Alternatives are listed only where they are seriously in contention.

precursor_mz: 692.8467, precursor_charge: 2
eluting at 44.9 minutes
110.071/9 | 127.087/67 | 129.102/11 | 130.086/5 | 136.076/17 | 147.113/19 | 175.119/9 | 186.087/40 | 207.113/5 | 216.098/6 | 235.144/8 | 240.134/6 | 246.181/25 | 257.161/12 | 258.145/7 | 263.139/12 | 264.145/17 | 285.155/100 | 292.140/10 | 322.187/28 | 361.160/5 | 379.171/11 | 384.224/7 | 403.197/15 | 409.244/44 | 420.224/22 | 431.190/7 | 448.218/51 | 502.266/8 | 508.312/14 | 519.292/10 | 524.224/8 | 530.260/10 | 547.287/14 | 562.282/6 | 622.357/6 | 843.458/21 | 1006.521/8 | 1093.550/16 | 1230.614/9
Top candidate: [Carbamidomethyl]-PHSYPALSAEQK [fairly high]
Formula: C61H93N17O20; Error: +0.4 ppm; Matched intensity: 37%; Bond coverage: 6 of 11; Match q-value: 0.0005; Source protein: Fructose-bisphosphate aldolase C (Aldoc, P05063); Position in protein: 2-13; Organism: Mus musculus; Precursor neutral mass: 1383.679 Da; Order not shown by the fragments: P5-L7, S8-Q11
Fragment matches: y1+ at 147.113; y5+ at 562.282; y8+ at 843.458; y9+ at 1006.521; y10+ at 1093.550; y11+ at 1230.614; b2+ at 292.140; b3+ at 379.171; y1-H2O+ at 129.102; y1-NH3+ at 130.086; y2-H2O+ at 257.161; y2-NH3+ at 258.145; b3-H2O+ at 361.160; b4-H2O+ at 524.224; a1+ at 127.087; a2+ at 264.145; immonium H at 110.071; immonium Y at 136.076

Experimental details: The sample was prepared from Mus musculus. Experimental condition: genotype: wild type. Proteolysis was carried out with trypsin. Precursors were fragmented using HCD; instrument: Q Exactive Plus.